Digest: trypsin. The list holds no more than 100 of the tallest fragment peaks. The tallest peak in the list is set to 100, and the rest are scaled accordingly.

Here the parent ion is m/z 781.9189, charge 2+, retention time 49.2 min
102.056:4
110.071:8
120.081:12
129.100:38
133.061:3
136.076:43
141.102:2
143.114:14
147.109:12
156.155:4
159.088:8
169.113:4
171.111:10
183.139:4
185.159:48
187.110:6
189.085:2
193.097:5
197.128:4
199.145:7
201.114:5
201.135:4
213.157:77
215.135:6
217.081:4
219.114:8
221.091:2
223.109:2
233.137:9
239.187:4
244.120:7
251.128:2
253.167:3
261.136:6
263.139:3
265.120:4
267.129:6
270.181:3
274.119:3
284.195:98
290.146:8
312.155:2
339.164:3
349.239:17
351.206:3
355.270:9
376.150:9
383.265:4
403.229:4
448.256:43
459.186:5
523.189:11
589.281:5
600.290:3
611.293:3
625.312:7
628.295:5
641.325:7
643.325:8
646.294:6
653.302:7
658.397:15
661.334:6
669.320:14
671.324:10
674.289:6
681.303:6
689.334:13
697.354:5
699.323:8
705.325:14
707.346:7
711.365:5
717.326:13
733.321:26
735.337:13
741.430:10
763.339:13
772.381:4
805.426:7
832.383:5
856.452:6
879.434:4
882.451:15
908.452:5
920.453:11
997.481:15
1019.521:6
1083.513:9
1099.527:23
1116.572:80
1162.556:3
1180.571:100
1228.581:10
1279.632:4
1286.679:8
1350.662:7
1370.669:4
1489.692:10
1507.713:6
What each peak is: 120.081 is imm. F; 136.076 is imm. Y; 213.157 is b2; 284.195 is b3; 351.206 is y3; 355.270 is a4; 376.150 is int. PYD; 383.265 is b4; 448.256 is y4; 523.189 is int. PYDM[+15.9949]; 658.397 is y6; 733.321 is int. PYDM[+15.9949]PI; 741.430 is y7-64; 805.426 is y7; 856.452 is y8-64; 920.453 is y8; 1019.521 is y9-64; 1083.513 is y9; 1116.572 is y10-64; 1162.556 is y10-18; 1180.571 is y10; 1279.632 is y11; 1286.679 is y12-64; 1350.662 is y12
Putative peptide: VIAVPYDM[+15.9949]PIPGFK
Reliability: confident, 99%
Modified residues: oxidation on M8; Molecular formula: C75H115N15O19S; Calculated monoisotopic mass: 1561.8214 Da; Error: +1.2 ppm; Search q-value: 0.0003; Residues the ladder does not order: V1-I2, P9-I10, G12-K14